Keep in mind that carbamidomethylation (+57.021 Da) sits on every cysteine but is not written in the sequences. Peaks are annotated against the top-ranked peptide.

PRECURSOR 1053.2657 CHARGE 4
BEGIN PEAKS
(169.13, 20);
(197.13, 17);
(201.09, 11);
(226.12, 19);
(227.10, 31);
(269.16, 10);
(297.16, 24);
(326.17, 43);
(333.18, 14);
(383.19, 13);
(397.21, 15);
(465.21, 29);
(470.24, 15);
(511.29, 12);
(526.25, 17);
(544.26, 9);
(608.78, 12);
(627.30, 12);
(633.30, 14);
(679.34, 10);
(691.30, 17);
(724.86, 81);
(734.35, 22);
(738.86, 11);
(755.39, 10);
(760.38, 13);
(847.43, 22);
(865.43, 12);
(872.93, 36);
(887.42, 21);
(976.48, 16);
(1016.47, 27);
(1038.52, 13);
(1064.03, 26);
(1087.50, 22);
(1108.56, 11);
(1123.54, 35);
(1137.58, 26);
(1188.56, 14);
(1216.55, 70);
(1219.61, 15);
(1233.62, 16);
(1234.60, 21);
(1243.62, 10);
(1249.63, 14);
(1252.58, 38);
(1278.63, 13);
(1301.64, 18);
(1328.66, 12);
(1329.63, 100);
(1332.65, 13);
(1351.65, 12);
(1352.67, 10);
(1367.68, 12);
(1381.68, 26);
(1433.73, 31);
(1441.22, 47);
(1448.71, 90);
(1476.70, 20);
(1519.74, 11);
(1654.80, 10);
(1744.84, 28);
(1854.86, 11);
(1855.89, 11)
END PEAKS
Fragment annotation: nothing assigned
Peptide candidates: unknown

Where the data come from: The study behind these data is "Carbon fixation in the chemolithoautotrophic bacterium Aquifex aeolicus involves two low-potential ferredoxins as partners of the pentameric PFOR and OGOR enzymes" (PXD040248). The sample material stems from Aquifex aeolicus. The sample: strain: VF5; material: cells; medium: SME mineral medium with thiosulfate under H2/CO2; time: late exponential phase; extract: total protein extract (5% SDS), S-Trap digestion. Digestion enzyme: trypsin. Acquisition details: instrument Q Exactive, fragmentation HCD.